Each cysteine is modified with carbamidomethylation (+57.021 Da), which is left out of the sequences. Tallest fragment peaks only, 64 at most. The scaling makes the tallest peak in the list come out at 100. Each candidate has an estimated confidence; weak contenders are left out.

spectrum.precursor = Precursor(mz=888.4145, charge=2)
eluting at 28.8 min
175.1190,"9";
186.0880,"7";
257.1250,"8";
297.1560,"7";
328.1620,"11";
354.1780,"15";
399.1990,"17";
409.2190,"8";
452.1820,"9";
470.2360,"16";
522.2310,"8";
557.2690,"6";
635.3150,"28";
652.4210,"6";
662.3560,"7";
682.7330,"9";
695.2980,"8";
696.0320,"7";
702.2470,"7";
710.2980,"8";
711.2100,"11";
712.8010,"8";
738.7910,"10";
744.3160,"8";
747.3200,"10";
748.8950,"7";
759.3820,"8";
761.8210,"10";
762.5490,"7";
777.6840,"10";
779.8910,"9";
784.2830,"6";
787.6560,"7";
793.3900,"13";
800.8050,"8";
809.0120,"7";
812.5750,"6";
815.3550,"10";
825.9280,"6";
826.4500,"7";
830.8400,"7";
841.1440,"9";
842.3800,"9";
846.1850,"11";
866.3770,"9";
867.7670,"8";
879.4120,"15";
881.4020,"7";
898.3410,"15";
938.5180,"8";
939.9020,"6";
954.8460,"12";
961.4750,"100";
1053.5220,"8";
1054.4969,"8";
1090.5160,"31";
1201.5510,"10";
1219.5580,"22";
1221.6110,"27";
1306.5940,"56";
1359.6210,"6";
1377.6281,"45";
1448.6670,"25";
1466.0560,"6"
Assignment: AAGQAASEEPAGTPESFR - high, 99%
Calculated monoisotopic mass: 1774.8122 Da; Mass error: +1.3 ppm; Explained intensity: 54%; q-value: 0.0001; Protein: Nucleosome assembly protein (Nap) protein (TGME49_244110, A0A125YU98); Location: 229-246; Protein's organism: Toxoplasma gondii; Stretches of unproven order: A1-Q4, P10-A11, G12-T13, P14-E15, S16-F17
Peak annotations: 175.1190 -> y_1 | 186.0880 -> int GQ | 257.1250 -> int AGQ | 328.1620 -> b_4 | 399.1990 -> b_5 | 409.2190 -> y_3 | 470.2360 -> b_6 | 557.2690 -> b_7 | 635.3150 -> y_5 | 793.3900 -> y_7 | 815.3550 -> b_9 | 879.4120 -> precursor-H2O 2+ | 961.4750 -> y_9 | 1090.5160 -> y_10 | 1201.5510 -> y_11-H2O | 1219.5580 -> y_11 | 1306.5940 -> y_12 | 1359.6210 -> y_13-H2O | 1377.6281 -> y_13 | 1448.6670 -> y_14

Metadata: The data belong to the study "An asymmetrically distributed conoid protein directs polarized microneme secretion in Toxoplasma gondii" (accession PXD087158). Organism of origin: Toxoplasma gondii ME49. Protease for the digest: trypsin.